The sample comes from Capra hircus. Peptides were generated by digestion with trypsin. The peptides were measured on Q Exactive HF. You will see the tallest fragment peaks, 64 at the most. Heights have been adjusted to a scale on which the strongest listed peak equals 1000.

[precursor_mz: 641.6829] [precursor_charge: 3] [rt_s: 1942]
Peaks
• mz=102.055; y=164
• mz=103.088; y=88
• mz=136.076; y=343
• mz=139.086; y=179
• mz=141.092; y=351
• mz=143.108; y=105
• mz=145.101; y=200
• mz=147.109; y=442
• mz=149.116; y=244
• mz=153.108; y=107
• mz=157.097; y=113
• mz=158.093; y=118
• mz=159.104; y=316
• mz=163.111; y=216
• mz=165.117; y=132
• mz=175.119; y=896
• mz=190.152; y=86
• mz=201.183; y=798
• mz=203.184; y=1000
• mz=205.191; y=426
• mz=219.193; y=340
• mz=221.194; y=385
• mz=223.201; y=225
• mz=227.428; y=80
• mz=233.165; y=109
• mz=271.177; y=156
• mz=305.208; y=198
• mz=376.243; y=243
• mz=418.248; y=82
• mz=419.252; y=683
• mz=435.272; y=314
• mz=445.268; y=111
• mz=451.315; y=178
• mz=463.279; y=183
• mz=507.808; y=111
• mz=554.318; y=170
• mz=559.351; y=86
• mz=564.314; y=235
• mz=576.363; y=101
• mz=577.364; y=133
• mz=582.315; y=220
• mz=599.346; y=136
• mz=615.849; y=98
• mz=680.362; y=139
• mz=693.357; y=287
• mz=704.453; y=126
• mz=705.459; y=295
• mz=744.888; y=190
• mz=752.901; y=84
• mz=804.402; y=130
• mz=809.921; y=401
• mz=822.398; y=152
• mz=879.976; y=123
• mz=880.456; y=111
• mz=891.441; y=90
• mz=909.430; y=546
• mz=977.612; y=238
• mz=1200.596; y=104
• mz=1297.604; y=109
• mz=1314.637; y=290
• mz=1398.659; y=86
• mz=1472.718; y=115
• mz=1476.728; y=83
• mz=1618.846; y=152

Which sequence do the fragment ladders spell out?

The 3+ precursor at m/z 641.6829 corresponds to a neutral mass of 1922.027 Da.

The y ions, taken from the C-terminus, build up from water plus a proton (19.018):
y1 175.119: +156.101 = R
y3 435.272: +260.153 = perhaps F + L/I (order unknown)
y4 564.314: +129.042 = E
y5 693.357: +129.043 = E
y6 822.398: +129.041 = E
y7 909.430: +87.032 = S
What is left from the last y ion to MH+: 1013.60 = a gap, not read here

The b series goes from the N-terminus, and its starting value is a proton (1.007):
b1 419.252: +418.245 = N with the terminal +304.21
b2 582.315: +163.063 = Y

Across the two ladders, b 582.315 to the complement of y 909.430: 432.30 = K(+304.21)

That gives [iTRAQ8plex]-NYK[iTRAQ8plex]SEEE(260.153 Da)R; these steps do not settle the rest.

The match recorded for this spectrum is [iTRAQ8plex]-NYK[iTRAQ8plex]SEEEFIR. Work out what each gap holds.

260.153: FI, 260.152 by calculation
The peptide's calculated mass is 1922.036 Da.

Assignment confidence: 99%
Matched peaks: 102.055 -> immonium E, 136.076 -> immonium Y, 158.093 -> y1-NH3, 175.119 -> y1, 271.177 -> y2-NH3, 418.248 -> y3-NH3, 419.252 -> b1, 435.272 -> y3, 507.808 -> b3^2+, 554.318 -> a2, 564.314 -> y4, 582.315 -> b2, 615.849 -> b5^2+, 680.362 -> b6^2+, 693.357 -> y5, 744.888 -> b7^2+, 752.901 -> y9^2+, 809.921 -> b8-NH3^2+, 822.398 -> y6, 909.430 -> y7